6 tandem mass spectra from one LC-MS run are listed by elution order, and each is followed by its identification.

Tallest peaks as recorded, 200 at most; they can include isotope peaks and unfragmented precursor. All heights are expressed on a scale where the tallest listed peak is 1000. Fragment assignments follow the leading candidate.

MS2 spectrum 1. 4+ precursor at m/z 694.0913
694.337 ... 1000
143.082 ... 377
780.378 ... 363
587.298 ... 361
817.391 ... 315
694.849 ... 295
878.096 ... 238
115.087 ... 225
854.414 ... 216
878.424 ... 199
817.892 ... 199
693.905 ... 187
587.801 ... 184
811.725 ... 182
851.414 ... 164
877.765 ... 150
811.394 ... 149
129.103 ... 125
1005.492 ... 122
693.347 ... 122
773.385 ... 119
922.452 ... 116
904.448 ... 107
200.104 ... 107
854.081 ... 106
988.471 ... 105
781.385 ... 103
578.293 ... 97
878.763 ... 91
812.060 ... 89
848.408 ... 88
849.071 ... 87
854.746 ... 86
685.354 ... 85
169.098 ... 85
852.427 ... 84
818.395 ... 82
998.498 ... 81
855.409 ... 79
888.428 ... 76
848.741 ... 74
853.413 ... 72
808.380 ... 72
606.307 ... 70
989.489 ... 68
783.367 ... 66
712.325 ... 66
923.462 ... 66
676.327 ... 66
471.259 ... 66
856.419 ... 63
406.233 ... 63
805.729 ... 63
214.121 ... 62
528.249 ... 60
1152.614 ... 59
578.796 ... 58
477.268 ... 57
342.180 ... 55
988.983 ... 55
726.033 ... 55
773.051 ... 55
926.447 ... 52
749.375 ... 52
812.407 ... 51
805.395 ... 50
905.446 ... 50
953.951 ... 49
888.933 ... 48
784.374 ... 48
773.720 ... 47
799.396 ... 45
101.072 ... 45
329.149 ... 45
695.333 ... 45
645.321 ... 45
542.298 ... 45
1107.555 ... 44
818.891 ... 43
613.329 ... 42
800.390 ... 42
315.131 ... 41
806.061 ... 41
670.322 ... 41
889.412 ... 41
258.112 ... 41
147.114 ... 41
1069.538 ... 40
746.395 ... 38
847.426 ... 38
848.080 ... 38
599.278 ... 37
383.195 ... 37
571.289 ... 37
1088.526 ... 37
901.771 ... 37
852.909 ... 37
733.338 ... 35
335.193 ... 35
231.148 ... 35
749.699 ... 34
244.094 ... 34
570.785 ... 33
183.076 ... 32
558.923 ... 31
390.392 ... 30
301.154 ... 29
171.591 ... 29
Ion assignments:
147.114,y1 +K
335.193,y3 +ST
406.233,y4 +A
477.268,y5 +A
606.307,y6 +E
780.378,y8 +SS
851.414,y9 +A
922.452,y10 +A
733.338,y15²⁺
817.391,y17²⁺ +PA
852.909,y18²⁺ +A
888.428,y19²⁺ +A
988.471,y21²⁺ +AE
749.375,y24³⁺ +AAK
773.051,y25³⁺ +A
811.394,y26³⁺ +D
854.081,y27³⁺ +Q
877.765,y28³⁺ +A
143.082,b2 +AA
214.121,b3 +A
342.180,b4 +Q
528.249,b6 +DA
599.278,b7 +A
670.322,b8 +A
998.498,b11 +KAE
1069.538,b12 +A
570.785,b13²⁺ +A
926.447,b20²⁺
129.103,y1-H2O
676.327,y7-NH3
904.448,y10-H2O
808.380,y17-H2O²⁺
853.413,b19-H2O²⁺
115.087,a2
571.289,a7
169.098,internal-AP
200.104,internal-AQ
244.094,internal-QD
258.112,internal-DAA
315.131,internal-AQD
329.149,internal-DAAA
101.072,immonium Q
773.385,y25³⁺ iso1
773.720,y25³⁺ iso2
781.385,y8 iso1
811.725,y26³⁺ iso1
812.060,y26³⁺ iso2
817.892,y17²⁺ iso1
818.395,y17²⁺ iso2
818.891,y17²⁺ iso3
854.414,y27³⁺ iso1
854.746,y27³⁺ iso2
878.096,y28³⁺ iso1
878.424,y28³⁺ iso2
878.763,y28³⁺ iso3
888.933,y19²⁺ iso1
905.446,y10-H2O iso1
923.462,y10 iso1
Possible peptides:
1) AAAQDAAAKAEAAPAKDDGQAASSEAASTK	99%
Error: +7.2 ppm
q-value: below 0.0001
Precursor neutral mass: 2772.336 Da

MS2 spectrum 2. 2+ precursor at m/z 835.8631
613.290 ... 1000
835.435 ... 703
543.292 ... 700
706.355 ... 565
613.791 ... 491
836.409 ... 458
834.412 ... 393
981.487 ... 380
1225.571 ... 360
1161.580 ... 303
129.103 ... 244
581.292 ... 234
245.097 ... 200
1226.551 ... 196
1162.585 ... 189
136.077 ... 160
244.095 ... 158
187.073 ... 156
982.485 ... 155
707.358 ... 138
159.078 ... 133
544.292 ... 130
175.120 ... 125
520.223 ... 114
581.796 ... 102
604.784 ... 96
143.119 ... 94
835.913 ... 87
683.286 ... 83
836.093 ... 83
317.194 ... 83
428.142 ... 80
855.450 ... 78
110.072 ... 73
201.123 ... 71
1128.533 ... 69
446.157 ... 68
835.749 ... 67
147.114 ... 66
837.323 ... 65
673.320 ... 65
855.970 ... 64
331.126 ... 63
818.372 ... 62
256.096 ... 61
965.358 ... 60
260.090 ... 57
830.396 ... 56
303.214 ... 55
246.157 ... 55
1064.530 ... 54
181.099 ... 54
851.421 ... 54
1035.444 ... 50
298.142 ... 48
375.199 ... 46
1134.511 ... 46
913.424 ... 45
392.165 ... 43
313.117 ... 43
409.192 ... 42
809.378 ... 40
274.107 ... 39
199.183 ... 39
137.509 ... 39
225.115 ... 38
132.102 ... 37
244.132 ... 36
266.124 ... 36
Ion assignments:
175.120,y1 +R
246.157,y2 +A
317.194,y3 +A
543.292,y5 +PE
706.355,y6 +Y
981.487,y8 +FQ
1128.533,y9 +M[Oxidation]
1225.571,y10 +P
613.290,y10²⁺
187.073,b2 +DA
244.095,b3 +G
331.126,b4 +S
446.157,b5 +D
965.358,b9
409.192,y7-NH3²⁺
1161.580,y10-CH4SO
581.292,y10-CH4SO²⁺
604.784,y10-NH3²⁺
313.117,b4-H2O
428.142,b5-H2O
159.078,a2
245.097,internal-PM[Oxidation]
260.090,internal-GSD
298.142,internal-PEA
392.165,internal-PM[Oxidation]F
520.223,internal-PM[Oxidation]FQ
683.286,internal-PM[Oxidation]FQY
136.077,immonium Y
544.292,y5 iso1
581.796,y10-CH4SO²⁺ iso1
613.791,y10²⁺ iso1
707.358,y6 iso1
982.485,y8 iso1
1162.585,y10-CH4SO iso1
Possible peptides:
1) DAGSDPM[Oxidation]FQYPEAAR	99%
Error: +4.4 ppm
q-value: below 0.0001
Precursor neutral mass: 1669.712 Da

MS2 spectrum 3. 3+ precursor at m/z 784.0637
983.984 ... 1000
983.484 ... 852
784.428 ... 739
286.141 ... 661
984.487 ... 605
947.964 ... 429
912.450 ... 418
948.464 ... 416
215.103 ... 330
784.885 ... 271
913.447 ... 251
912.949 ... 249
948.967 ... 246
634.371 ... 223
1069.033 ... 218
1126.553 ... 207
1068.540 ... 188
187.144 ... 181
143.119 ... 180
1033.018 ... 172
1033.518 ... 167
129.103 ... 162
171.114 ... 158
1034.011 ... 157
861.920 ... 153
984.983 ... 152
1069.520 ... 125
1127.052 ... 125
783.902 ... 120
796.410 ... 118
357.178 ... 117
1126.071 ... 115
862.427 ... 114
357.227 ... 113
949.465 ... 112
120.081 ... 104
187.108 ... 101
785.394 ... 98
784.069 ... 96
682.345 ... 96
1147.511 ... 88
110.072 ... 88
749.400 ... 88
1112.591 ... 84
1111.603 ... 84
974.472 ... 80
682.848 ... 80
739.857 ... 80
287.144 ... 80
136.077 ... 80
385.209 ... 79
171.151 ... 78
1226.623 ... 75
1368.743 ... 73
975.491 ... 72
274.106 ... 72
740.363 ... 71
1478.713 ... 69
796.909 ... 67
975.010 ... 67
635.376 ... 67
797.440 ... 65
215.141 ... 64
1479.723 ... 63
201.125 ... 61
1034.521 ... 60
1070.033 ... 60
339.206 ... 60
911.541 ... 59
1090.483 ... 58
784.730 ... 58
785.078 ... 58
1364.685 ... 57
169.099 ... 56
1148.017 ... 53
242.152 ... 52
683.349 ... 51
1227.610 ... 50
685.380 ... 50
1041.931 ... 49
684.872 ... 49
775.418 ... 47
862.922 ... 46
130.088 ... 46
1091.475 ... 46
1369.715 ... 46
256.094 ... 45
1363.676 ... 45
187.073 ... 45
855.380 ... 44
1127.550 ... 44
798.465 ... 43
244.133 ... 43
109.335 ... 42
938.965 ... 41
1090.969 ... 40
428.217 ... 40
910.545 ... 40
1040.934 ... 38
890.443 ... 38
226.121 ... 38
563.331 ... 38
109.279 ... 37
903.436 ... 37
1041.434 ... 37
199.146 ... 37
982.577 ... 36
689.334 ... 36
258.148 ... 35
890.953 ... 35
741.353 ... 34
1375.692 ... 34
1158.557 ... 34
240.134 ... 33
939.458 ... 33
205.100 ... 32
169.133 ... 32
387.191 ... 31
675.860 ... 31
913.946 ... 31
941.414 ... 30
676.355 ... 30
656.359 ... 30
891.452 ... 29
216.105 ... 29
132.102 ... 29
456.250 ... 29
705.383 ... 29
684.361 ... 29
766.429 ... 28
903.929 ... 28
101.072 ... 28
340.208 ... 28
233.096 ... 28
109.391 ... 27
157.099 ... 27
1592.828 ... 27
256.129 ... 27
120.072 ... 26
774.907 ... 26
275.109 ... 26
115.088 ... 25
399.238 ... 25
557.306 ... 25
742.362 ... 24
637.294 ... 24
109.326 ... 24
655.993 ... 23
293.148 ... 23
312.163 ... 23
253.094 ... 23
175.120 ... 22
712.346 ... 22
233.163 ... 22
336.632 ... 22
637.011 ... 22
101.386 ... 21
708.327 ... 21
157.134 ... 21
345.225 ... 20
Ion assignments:
345.225,y3 +IRG
563.331,y5 +FA
634.371,y6 +A
749.400,y7 +D
912.450,y8 +Y
1111.603,y10 +KA
1226.623,y11 +D
1363.676,y12 +H
682.345,y12²⁺
1478.713,y13 +D
739.857,y13²⁺
796.410,y14²⁺ +I
861.920,y15²⁺ +M
947.964,y17²⁺ +AT
1033.018,y19²⁺ +VA
1068.540,y20²⁺ +A
215.103,b2 +VD
286.141,b3 +A
385.209,b4 +V
456.250,b5 +A
399.238,y4-NH3
903.436,y16-H2O²⁺
938.965,y17-H2O²⁺
974.472,y18-H2O²⁺
741.353,b8-H2O
187.108,a2
258.148,a3
143.119,internal-AV-CO
171.114,internal-AV
187.073,internal-DA
205.100,internal-TM-CO
233.096,internal-TM
242.152,internal-AVA
253.094,internal-DH
357.178,internal-DAVA
110.072,immonium H
120.081,immonium F
136.077,immonium Y
216.105,b2 iso1
287.144,b3 iso1
635.376,y6 iso1
682.848,y12²⁺ iso1
683.349,y12²⁺ iso2
740.363,y13²⁺ iso1
742.362,b8-H2O iso1
796.909,y14²⁺ iso1
862.427,y15²⁺ iso1
862.922,y15²⁺ iso2
913.447,y8 iso1
948.464,y17²⁺ iso1
948.967,y17²⁺ iso2
949.465,y17²⁺ iso3
1033.518,y19²⁺ iso1
1034.011,y19²⁺ iso2
1034.521,y19²⁺ iso3
1069.033,y20²⁺ iso1
1364.685,y12 iso1
1479.723,y13 iso1
Possible peptides:
1) VDAVAATMIDHDKAYDAFAIRG	98%
Error: +11.5 ppm
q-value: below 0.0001
Precursor neutral mass: 2349.169 Da

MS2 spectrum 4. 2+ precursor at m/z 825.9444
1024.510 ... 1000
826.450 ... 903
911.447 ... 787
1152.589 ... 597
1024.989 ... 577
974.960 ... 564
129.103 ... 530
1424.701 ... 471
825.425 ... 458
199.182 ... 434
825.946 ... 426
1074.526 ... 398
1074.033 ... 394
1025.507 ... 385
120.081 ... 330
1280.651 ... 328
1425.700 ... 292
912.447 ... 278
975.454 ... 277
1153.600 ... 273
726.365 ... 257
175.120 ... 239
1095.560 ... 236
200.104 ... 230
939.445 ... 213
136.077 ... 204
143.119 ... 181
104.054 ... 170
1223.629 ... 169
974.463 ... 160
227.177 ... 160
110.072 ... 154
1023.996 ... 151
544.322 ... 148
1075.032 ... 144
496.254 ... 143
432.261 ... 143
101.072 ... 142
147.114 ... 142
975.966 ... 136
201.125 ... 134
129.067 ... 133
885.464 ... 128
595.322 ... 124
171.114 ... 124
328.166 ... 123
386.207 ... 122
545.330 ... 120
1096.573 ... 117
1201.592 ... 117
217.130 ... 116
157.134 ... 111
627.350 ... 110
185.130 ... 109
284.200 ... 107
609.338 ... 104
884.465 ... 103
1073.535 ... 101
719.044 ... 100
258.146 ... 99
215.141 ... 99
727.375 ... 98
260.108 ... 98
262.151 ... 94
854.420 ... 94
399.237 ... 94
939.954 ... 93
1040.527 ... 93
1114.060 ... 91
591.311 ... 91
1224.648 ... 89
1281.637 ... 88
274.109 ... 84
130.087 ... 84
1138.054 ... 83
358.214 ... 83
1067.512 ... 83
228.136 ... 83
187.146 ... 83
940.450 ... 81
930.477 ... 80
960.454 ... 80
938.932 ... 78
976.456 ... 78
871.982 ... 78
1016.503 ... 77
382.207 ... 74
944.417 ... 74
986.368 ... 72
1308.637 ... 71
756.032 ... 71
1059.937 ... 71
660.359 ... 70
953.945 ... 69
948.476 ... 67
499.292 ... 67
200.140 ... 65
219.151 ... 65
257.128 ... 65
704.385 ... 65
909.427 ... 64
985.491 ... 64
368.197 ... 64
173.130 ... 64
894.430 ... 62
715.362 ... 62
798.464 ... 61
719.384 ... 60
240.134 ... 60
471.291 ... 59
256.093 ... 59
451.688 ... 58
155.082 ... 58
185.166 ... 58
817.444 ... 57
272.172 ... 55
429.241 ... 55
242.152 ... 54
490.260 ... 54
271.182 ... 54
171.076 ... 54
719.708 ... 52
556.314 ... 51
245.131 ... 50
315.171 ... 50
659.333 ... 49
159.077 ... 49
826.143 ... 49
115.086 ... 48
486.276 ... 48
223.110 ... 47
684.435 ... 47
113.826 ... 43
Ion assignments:
175.120,y1 +R
262.151,y2 +S
432.261,y4 +GL
595.322,y5 +Y
726.365,y6 +M
854.420,y7 +Q
911.447,y8 +G
1095.560,y10 +AL
1152.589,y11 +G
1223.629,y12 +A
1280.651,y13 +G
1424.701,y15 +GS
227.177,b2 +IL
284.200,b3 +G
499.292,b6 +SGA
556.314,b7 +G
627.350,b8 +A
358.214,y3-NH3
894.430,y8-NH3
609.338,b8-H2O
199.182,a2
825.946,parent²⁺
129.067,internal-GA
143.119,internal-LG-CO
157.134,internal-AL-CO
171.114,internal-LG
173.130,internal-LS-CO
185.130,internal-AL
200.104,internal-AGA
201.125,internal-LS
240.134,internal-LGS-H2O
242.152,internal-GAL
257.128,internal-GAGA
258.146,internal-LGS
260.108,internal-QM
315.171,internal-LGSG
101.072,immonium Q
104.054,immonium M
136.077,immonium Y
727.375,y6 iso1
912.447,y8 iso1
1096.573,y10 iso1
1153.600,y11 iso1
1425.700,y15 iso1
Possible peptides:
1) ILGSGAGALGQMYGLSR	99%
Error: +11.1 ppm
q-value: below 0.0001
Precursor neutral mass: 1649.874 Da

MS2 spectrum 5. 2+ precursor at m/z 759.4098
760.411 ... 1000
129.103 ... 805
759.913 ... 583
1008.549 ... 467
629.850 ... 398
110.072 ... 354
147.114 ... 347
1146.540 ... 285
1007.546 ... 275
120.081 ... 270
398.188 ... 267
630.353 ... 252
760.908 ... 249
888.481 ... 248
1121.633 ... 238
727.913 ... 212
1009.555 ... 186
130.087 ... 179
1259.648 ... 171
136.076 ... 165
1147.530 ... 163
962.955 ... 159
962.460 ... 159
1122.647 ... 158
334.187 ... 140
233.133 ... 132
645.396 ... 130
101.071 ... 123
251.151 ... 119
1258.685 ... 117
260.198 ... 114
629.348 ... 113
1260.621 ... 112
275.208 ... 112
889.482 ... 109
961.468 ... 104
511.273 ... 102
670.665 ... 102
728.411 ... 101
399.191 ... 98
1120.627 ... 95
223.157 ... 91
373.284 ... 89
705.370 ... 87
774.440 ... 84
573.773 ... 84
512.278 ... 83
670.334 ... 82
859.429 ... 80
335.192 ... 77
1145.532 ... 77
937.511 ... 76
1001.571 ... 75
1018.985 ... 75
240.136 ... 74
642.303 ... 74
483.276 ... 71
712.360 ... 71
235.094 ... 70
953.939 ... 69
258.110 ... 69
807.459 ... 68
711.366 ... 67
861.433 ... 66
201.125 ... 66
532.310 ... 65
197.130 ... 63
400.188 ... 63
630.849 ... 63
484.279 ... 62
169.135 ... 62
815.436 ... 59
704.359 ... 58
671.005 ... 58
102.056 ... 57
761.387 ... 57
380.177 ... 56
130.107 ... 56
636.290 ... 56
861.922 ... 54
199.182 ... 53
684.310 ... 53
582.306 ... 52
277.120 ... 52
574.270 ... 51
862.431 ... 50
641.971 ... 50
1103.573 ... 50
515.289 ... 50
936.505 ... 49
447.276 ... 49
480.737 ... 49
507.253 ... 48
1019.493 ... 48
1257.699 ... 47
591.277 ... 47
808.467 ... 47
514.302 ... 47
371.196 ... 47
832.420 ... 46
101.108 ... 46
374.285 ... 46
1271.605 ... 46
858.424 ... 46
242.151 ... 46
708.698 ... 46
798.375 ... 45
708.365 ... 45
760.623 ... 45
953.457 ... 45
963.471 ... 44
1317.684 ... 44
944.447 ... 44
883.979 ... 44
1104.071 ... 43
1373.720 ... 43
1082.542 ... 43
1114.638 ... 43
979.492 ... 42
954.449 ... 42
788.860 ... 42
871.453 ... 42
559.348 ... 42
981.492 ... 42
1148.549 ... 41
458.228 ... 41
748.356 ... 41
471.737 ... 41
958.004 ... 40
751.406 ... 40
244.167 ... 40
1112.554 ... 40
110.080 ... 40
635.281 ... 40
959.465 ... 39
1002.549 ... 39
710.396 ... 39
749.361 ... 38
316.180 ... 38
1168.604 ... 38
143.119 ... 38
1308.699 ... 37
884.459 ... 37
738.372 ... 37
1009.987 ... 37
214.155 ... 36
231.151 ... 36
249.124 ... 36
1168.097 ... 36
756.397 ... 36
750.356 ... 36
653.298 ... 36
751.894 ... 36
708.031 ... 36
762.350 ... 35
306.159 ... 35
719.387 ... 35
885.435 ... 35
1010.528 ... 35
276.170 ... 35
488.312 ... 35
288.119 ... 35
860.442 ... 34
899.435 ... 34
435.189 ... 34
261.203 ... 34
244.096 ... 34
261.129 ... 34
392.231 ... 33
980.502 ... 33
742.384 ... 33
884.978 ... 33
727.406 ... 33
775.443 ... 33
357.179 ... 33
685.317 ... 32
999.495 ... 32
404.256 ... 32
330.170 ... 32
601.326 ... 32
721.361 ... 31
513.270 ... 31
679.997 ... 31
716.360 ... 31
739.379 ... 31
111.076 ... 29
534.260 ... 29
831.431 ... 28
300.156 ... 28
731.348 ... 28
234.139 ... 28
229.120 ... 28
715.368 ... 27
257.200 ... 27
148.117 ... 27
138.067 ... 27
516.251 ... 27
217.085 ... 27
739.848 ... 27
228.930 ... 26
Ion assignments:
147.114,y1 +K
260.198,y2 +I
373.284,y3 +L
488.312,y4 +D
559.348,y5 +A
807.459,y7 +FT
936.505,y8 +E
1007.546,y9 +A
1120.627,y10 +I
1257.699,y11 +H
629.348,y11²⁺
261.129,b2 +M[Oxidation]L
398.188,b3 +H
511.273,b4 +I
582.306,b5 +A
858.424,b7 +EF
959.465,b8 +T
1145.532,b10 +AD
129.103,y1-H2O
130.087,y1-NH3
197.130,b2-CH4SO
334.187,b3-CH4SO
380.177,b3-H2O
447.276,b4-CH4SO
233.133,a2
483.276,a4
727.406,parent-CH4SO²⁺
288.119,internal-TAD
300.156,internal-ADL
435.189,internal-FTAD
101.108,immonium K
102.056,immonium E
110.072,immonium H
120.081,immonium F
111.076,immonium H iso1
130.107,y1-H2O iso1
148.117,y1 iso1
261.203,y2 iso1
374.285,y3 iso1
399.191,b3 iso1
808.467,y7 iso1
Possible peptides:
1) M[Oxidation]LHIAEFTADLIK	99%
Error: +6.0 ppm
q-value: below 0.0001
Precursor neutral mass: 1516.805 Da

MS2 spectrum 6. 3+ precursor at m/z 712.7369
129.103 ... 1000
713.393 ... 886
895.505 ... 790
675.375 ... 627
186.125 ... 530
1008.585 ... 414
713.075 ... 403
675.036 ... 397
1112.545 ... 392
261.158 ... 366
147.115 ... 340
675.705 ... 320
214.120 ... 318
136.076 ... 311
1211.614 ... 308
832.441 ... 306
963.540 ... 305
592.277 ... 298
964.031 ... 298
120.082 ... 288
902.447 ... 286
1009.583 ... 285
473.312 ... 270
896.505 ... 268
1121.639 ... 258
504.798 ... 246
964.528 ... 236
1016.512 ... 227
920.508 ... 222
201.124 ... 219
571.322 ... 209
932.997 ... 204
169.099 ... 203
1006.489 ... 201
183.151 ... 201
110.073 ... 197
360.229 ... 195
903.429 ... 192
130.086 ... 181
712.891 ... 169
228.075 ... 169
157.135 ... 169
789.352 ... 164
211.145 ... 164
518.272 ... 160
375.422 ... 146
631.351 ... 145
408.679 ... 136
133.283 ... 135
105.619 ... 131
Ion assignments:
147.115,y1 +K
261.158,y2 +N
360.229,y3 +V
473.312,y4 +L
895.505,y8
1008.585,y9 +I
504.798,y9²⁺
963.540,y18²⁺
675.036,y19³⁺ +P
211.145,b2 +IP
902.447,b9
832.441,b16²⁺
129.103,y1-H2O
130.086,y1-NH3
183.151,a2
110.073,immonium H
675.375,y19³⁺ iso1
675.705,y19³⁺ iso2
896.505,y8 iso1
1009.583,y9 iso1
Possible peptides:
1) IPSGSMLDTLLIGDHLLVNK	90%
Error: +10.7 ppm
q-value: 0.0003
Precursor neutral mass: 2135.189 Da

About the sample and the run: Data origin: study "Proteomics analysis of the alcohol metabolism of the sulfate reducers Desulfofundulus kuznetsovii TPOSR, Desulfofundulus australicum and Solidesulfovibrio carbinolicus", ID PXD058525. The enzyme used for digestion was trypsin. The instrument in this experiment was Orbitrap Exploris 480; ions were fragmented by HCD.